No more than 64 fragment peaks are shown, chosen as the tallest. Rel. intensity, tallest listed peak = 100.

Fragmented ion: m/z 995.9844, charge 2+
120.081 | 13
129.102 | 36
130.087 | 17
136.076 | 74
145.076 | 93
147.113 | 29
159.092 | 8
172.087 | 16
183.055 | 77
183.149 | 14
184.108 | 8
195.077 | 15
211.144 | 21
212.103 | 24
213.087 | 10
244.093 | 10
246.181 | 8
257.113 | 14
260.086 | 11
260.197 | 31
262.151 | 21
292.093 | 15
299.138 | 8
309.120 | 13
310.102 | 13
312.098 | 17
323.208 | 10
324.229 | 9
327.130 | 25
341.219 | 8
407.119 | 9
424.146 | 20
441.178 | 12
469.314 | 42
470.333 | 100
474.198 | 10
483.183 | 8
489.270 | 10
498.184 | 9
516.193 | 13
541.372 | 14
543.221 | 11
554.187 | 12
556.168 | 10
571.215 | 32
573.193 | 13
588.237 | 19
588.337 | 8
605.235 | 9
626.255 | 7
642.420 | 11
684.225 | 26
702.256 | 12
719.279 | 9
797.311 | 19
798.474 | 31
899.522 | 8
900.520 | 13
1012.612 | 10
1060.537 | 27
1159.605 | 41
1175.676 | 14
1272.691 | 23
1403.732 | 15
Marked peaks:
147.113 y1 +K
260.197 y2 +L
470.333 y4 +PI
541.372 y5 +A
642.420 y6 +T
1060.537 y9 +C[+57.0215]EE
1159.605 y10 +V
1272.691 y11 +I
1403.732 y12 +M
212.103 b2 +NP
327.130 b3 +D
441.178 b4 +N
588.237 b5 +F
719.279 b6 +M
129.102 y1-H2O
130.087 y1-NH3
195.077 b2-NH3
309.120 b3-H2O
310.102 b3-NH3
424.146 b4-NH3
571.215 b5-NH3
702.256 b6-NH3
184.108 a2
299.138 a3
183.149 int(PI-CO)
211.144 int(PI)
213.087 int(PD)
324.229 int(PIL)
474.198 int(PDNF)
120.081 F immonium
Ranking: {"NPDNFMIVC[+57.0215]EETAPILK": "secure"}
Elemental formula: C87H139N21O28S2
Calculated monoisotopic mass: 1989.9540 Da
Precursor error: +0.1 ppm
Cleavages seen: 12 of 16
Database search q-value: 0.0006
Protein match: WD repeat-containing protein 48 homolog (LOC118279272, A0A2H1W447)
Protein positions: 276-292
Precursor neutral mass: 1989.954 Da

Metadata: Species listed for the study: Spodoptera frugiperda and Trichoplusia ni. The protease here was trypsin. Fragment peaks have been charge-reduced to 1+ wherever their charge could be determined.